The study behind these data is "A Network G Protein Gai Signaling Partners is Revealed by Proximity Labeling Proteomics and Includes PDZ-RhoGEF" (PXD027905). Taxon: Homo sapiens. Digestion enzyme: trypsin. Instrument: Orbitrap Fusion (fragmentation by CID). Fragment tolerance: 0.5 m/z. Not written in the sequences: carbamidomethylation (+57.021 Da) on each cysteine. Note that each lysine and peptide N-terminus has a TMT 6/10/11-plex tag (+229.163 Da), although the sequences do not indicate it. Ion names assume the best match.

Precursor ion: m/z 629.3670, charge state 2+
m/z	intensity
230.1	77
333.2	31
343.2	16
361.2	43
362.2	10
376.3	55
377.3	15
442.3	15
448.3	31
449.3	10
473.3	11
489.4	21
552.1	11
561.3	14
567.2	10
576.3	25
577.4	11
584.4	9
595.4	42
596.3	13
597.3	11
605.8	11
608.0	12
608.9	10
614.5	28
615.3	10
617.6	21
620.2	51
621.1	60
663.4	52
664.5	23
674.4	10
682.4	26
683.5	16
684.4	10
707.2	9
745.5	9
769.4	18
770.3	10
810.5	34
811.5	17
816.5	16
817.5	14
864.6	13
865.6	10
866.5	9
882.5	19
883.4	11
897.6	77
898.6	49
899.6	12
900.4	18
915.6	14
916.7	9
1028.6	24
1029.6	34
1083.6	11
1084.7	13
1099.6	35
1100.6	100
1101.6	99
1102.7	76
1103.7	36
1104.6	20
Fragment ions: 333.2 (a1); 361.2 (b1); 362.2 (b1 isotope); 376.3 (y1); 377.3 (y1 isotope); 448.3 (b2); 489.4 (y2); 595.4 (b3); 596.3 (b3 isotope); 620.2 (parent-H2O 2+); 663.4 (y4); 664.5 (y4 isotope); 682.4 (b4); 769.4 (b5); 770.3 (b5 isotope); 810.5 (y5); 811.5 (y5 isotope); 882.5 (b6); 883.4 (b6 isotope); 897.6 (y6); 898.6 (y6 isotope)
Proposed sequence: MSFSSLK
Confidence in the match: 99%
Mods: only the fixed ones
Monoisotopic mass: 1256.7204 Da
Mass error: -0.8 ppm
Intensity explained: 40%
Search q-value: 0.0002
Taxon: Homo sapiens
Residues the ladder does not order: none